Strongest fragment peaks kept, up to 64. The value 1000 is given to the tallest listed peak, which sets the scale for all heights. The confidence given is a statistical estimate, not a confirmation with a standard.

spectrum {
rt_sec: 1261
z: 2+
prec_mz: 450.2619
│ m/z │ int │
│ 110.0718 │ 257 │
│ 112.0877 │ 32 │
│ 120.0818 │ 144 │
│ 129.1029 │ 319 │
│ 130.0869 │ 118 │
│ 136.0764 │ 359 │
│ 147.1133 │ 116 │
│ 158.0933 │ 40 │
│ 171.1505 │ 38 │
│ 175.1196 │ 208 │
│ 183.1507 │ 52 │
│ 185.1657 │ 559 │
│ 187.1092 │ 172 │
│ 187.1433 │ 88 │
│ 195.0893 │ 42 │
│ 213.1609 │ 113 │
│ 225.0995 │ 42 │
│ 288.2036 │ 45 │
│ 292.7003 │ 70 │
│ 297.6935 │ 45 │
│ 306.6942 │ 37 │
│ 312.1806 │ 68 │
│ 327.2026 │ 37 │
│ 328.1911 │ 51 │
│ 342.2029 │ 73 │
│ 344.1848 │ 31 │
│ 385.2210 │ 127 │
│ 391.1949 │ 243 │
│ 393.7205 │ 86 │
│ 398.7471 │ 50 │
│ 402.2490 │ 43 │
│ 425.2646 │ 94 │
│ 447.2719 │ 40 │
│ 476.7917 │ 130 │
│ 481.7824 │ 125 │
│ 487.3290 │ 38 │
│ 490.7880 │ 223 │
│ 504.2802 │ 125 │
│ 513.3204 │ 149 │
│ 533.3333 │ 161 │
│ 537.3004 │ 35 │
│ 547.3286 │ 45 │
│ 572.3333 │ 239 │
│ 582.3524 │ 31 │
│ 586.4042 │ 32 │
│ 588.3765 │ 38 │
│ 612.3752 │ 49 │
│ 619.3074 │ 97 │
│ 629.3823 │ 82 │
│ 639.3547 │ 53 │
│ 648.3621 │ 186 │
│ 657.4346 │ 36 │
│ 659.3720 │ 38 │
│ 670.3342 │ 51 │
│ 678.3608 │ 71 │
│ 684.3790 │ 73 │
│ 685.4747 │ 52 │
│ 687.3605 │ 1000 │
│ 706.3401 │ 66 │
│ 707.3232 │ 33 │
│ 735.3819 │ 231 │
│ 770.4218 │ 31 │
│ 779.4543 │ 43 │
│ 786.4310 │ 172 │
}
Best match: LVDFLHR, 0.99
Mods: none
Molecular formula: C42H66N12O10
Monoisotopic mass: 898.5025 Da
Precursor error: +7.5 ppm
Bonds covered: 6 of 6
From protein: FAD dependent oxidoreductase (DEACI_1004, A0A8S0WWK6)
Position in protein: 412-418
Protein's organism: Acididesulfobacillus acetoxydans
Precursor neutral mass: 898.509 Da
Peak identities: Imm-H 110.07, Imm-R-NH3 112.09, Imm-F 120.08, y1-NH3 158.09, y1 175.12, a2 185.17, b2 213.16, y2 312.18, b3 328.19, y5(2+) 344.18, y6(2+) 393.72, y3 425.26, y4 572.33, y5-NH3 670.33, y5 687.36, y6 786.43
Likely co-fragmented peptide: RIDKVVLSHGHYDHTGGLLK (5+, m/z 449.85): y1 147.11, b3 385.22, y5 487.33, b4 513.32, y6 588.38

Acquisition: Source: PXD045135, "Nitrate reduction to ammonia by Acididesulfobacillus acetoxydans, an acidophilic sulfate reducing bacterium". Sample species: Acididesulfobacillus acetoxydans. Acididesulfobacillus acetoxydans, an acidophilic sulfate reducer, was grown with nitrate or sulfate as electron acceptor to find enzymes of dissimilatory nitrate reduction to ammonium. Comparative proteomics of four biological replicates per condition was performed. Sample conditions: strain: DSM 29876; material: cells; medium: anoxic basal medium with glycerol and yeast extract; time: mid-exponential phase; treatment: nitrate as electron acceptor (20 mM nitrate). Protein digestion was performed with trypsin. The instrument was Orbitrap Exploris 480, and the fragmentation method was HCD.